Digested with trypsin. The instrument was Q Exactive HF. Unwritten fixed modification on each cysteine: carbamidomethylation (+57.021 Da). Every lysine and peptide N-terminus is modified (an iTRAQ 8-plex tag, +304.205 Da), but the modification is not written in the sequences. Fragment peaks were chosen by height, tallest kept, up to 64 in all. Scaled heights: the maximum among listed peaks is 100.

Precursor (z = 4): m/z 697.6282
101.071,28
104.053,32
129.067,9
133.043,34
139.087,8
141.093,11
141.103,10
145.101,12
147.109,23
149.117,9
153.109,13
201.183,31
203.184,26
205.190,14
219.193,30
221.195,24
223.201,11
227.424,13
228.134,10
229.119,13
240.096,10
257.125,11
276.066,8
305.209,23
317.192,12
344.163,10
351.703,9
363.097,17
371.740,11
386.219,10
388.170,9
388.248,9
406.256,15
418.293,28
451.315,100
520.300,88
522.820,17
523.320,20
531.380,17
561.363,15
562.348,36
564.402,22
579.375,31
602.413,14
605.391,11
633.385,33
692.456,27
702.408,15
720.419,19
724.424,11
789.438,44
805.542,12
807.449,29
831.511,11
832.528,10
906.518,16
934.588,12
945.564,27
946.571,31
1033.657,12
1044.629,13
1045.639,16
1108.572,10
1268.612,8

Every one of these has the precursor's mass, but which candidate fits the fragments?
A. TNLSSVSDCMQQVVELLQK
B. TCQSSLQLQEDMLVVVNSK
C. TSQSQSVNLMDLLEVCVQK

Option: A; peptide: TNLSSVSDCMQQVVELLQK. Tally of matched b and y ions: 14 for A, 2 for B and 3 for C.

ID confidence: very high, 99%
Fragment matches: [(451.315, "y1+"), (520.300, "b2+"), (789.438, "b5-H2O+"), (562.348, "y2-NH3+"), (133.043, "imm. C(cam)"), (633.385, "b3+"), (104.053, "imm. M"), (579.375, "y2+"), (807.449, "b5+"), (101.071, "imm. Q"), (692.456, "y3+"), (305.209, "cleaved tag"), (720.419, "b4+"), (363.097, "internal SDC"), (906.518, "b6+"), (561.363, "y2-H2O+"), (702.408, "b4-H2O+"), (406.256, "b1+"), (229.119, "internal VE"), (805.542, "y4+"), (934.588, "y5+"), (1033.657, "y6+"), (605.391, "a3+"), (257.125, "internal QQ"), (228.134, "internal NL"), (1108.572, "b8+"), (1268.612, "b9+"), (276.066, "internal DC")]